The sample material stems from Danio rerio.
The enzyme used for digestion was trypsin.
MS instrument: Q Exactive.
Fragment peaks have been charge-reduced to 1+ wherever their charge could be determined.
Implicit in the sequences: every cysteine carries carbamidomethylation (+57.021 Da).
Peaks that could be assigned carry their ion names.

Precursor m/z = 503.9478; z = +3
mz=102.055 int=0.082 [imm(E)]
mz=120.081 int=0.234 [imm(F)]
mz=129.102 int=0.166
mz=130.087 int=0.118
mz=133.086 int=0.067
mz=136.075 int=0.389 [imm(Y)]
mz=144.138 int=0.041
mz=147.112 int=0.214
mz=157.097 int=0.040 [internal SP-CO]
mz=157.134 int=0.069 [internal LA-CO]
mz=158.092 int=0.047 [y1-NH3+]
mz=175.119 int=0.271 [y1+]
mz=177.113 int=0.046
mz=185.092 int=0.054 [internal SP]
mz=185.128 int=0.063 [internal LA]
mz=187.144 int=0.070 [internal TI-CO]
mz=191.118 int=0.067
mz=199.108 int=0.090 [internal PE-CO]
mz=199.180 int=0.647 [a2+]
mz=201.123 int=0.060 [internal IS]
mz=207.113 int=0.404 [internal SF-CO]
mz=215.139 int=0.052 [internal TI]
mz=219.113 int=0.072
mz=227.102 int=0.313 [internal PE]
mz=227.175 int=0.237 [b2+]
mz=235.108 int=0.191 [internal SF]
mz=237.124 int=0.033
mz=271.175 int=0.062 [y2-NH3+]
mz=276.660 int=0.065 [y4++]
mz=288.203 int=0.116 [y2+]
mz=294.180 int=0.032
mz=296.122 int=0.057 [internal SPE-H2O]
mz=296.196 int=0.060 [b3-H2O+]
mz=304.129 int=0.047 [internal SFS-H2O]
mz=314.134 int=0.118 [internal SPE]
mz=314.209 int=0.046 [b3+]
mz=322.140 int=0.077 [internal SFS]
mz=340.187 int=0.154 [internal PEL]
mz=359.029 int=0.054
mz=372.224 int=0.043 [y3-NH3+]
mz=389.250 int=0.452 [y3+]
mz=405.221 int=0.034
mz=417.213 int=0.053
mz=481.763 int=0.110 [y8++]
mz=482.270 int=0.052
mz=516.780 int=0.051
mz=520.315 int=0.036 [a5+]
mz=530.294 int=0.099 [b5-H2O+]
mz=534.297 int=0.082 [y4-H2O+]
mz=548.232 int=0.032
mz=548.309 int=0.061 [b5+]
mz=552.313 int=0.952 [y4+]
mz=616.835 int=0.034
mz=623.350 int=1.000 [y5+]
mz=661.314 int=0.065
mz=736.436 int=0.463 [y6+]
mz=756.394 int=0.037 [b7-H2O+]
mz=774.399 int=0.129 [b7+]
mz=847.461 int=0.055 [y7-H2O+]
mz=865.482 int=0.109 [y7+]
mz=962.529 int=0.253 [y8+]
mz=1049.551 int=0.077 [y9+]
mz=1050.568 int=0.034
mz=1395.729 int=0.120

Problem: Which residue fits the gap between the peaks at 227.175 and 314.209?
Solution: Gap: 87.034 | Match: serine (S) | Residue mass: 87.032

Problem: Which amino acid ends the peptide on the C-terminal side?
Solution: R, that is, arginine.

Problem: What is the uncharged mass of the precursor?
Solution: The expression (m/z − 1.00728) × 3 evaluates to 1508.822 Da.

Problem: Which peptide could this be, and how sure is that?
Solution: LISFSPELAYTIR (near certain, 99%)

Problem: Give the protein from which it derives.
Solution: Uncharacterized protein col6a3 isoform X1 (col6a3, A0AC58GGD6), residues 11958 to 11970.

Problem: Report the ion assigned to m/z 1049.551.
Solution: For m/z 1049.551, the assignment is y9+: the last 9 residues (SPELAYTIR), charge 1+.

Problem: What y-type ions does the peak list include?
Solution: y1, y2, y3, y4, y5, y6, y7, y8 and y9.